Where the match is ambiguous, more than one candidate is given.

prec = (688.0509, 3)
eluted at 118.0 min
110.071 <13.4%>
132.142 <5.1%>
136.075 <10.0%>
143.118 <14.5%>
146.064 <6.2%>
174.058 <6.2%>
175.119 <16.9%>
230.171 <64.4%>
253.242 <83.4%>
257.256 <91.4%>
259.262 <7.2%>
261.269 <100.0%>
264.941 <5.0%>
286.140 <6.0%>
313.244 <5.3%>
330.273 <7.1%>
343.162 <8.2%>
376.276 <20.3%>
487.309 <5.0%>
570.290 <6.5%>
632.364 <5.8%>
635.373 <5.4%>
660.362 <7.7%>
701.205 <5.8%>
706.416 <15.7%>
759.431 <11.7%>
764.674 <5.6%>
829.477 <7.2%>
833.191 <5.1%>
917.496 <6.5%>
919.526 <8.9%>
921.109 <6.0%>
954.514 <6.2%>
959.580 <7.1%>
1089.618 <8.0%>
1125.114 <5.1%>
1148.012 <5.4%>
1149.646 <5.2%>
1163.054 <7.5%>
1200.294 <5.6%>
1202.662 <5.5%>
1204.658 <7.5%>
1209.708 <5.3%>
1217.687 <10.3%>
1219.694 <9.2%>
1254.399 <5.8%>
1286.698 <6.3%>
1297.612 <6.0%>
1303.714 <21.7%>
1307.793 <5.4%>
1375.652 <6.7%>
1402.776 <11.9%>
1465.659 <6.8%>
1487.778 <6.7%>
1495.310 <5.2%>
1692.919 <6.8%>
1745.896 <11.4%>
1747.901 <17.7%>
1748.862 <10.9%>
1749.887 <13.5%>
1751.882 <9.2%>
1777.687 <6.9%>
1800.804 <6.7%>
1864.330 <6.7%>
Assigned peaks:
intact tag: 230.171
y9: 1303.714
y1: 175.119
y10: 1402.776
b4: 759.431
b3: 660.362
y5-NH3: 829.477
y6: 959.580
y9-NH3: 1286.698
a1: 146.064
b1: 174.058
a3: 632.364
y8: 1202.662
Putative peptide: [+42.0106]-MEK[+229.1629]VTENLEQK[+229.1629]GR (highly likely)
Mods: acetylation on the N-terminus, a TMT 6/10/11-plex tag on K3 and a TMT 6/10/11-plex tag on K11
Monoisotopic mass: 2061.1294 Da
Share of listed intensity explained: 21%
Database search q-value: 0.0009
Protein: Importin subunit alpha (MGAL_10B051708, A0A8B6E1F6)
Location: 1-13
Protein's organism: Mytilus galloprovincialis

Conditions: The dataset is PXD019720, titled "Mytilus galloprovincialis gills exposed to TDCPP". Derived from Mytilus galloprovincialis. Sample conditions: run type: fraction series; material: gills; mixed conditions: control, solvent control (acetone) and TDCPP 10 µg/L at 7 and 28 days; extract: high pH reversed-phase peptide fraction; fraction: fraction 4. Proteolysis: trypsin. Spectra were acquired on LTQ Orbitrap Elite.